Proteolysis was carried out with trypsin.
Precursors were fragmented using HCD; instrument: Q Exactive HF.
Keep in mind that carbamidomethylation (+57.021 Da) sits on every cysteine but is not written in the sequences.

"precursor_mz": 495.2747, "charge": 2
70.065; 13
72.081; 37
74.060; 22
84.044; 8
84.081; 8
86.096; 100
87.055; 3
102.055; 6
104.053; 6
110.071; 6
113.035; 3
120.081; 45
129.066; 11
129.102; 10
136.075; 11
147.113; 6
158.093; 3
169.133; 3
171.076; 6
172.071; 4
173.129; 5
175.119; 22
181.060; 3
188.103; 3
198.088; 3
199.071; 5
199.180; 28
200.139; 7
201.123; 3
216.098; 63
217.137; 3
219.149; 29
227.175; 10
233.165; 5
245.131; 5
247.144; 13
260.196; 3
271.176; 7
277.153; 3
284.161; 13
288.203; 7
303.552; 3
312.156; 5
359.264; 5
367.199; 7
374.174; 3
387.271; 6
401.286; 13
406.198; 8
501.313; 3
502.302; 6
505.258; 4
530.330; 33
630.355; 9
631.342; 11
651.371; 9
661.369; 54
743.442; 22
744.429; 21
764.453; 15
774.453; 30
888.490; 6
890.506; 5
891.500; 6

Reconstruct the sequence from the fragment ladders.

Precursor m/z 495.2747, charge 2+, neutral mass 988.535 Da.

Take water plus a proton (19.018) as the start and read the y series from the C-terminus:
y1 175.119: +156.101 = R
y2 288.203: +113.084 = L/I
y3 401.286: +113.083 = L/I
y4 530.330: +129.044 = E
y5 661.369: +131.039 = M
y6 774.453: +113.084 = L/I
y7 888.490: +114.037 = N
End of the y ladder to MH+: 101.05 = T

Answer: the peptide is TNIMEILR, with calculated mass 988.538 Da. Note that the steps do not separate L from I.

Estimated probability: 99%
Matched peaks: 86.096: imm L/I, 216.098: b2, 661.369: y5, 530.330: y4, 774.453: y6, 199.180: int IL-CO, 175.119: y1, 74.060: a1, 401.286: y3, 227.175: int IL, 84.044: imm E-H2O, 288.203: y2, 271.176: y2-NH3, 104.053: imm M, 102.055: imm E, 888.490: y7, 245.131: int IM, 312.156: b3-NH3, 199.071: b2-NH3, 217.137: int IM-CO, 374.174: int IME, 198.088: b2-H2O, 158.093: y1-NH3, 188.103: a2, 87.055: imm N